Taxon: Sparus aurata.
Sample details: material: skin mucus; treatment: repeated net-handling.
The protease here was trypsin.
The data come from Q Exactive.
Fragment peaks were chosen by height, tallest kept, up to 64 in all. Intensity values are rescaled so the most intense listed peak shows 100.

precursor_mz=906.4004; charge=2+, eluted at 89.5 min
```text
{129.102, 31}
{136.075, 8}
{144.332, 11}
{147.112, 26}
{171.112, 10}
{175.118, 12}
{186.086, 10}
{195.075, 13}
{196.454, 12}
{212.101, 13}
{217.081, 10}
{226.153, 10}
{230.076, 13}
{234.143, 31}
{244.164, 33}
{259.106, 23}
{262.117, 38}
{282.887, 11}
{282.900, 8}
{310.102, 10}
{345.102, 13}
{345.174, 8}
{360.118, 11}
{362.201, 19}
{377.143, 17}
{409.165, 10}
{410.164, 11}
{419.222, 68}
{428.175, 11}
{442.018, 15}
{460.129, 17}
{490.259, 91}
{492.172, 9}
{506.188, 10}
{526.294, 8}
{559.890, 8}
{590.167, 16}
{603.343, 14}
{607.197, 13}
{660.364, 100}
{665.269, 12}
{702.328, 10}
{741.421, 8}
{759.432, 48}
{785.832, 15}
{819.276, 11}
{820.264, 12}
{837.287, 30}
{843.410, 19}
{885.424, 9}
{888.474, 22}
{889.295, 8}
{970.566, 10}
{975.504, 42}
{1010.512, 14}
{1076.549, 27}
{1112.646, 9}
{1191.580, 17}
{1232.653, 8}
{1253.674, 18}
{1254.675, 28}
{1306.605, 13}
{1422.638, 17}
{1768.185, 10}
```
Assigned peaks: 129.10 y1-18; 147.11 y1; 171.11 internal GL; 186.09 internal GQ; 217.08 internal DT; 230.08 internal ND; 234.14 y2; 259.11 b2-18; 262.12 internal FN; 345.10 internal NDD; 345.17 y3-17; 362.20 y3; 377.14 internal FND; 419.22 y4; 460.13 internal NDDD; 490.26 y5; 492.17 internal FNDD; 506.19 b4; 603.34 y6; 660.36 y7; 741.42 y8-18; 759.43 y8; 819.28 b7-18; 820.26 b7-17; 837.29 b7; 888.47 y9; 975.50 y10; 1076.55 y11; 1191.58 y12; 1306.61 y13
Match: [Acetyl]-SFNDDDTSEVGLAGQSK
Estimated confidence: 99%
Monoisotopic mass: 1810.7857 Da
Matched intensity: 65%
Bonds covered: 13 of 16
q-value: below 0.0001
Protein match: Nucleophosmin/nucleoplasmin, 3 (NPM3, A0A671YLG6)
Location: 2-18
Protein's organism: Sparus aurata
Measured neutral mass: 1810.786 Da
Stretches of unproven order: S1-D4